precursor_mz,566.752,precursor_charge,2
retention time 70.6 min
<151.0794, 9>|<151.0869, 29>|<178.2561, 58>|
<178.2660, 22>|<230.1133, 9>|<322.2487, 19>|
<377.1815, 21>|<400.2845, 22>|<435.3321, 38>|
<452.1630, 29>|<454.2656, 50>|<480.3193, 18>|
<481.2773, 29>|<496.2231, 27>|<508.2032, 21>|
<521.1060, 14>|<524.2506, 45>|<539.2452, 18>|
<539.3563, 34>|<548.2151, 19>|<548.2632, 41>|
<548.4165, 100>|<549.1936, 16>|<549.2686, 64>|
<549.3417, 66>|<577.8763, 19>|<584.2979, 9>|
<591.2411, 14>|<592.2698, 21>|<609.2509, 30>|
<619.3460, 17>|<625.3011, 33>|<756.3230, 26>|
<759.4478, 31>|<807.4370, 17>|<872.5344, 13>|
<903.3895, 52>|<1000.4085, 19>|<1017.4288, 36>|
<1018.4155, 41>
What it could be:
1. SEYQTFFNP [99%]
Modified residues: none | Monoisotopic mass: 1131.4873 Da | Matched intensity: 26% | Protein's organism: Homo sapiens | Measured neutral mass: 1131.489 Da | Residues the ladder does not order: S1-Q4
Interpreted peaks: 903.3895 [b7], 524.2506 [y4], 1017.4288 [b8], 625.3011 [y5], 609.2509 [b5], 756.3230 [b6], 377.1815 [y3], 508.2032 [b4], 1000.4085 [b8-NH3], 591.2411 [b5-H2O], 230.1133 [y2]

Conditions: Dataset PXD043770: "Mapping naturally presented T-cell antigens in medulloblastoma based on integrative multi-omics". Source species: Homo sapiens. Sample details: material: brain tumor tissue; clinical group: medulloblastoma; extract: HLA class I immunoprecipitation (W6/32). Measurement was carried out with no protease digestion. Acquisition details: instrument Orbitrap Fusion Lumos, fragmentation CID.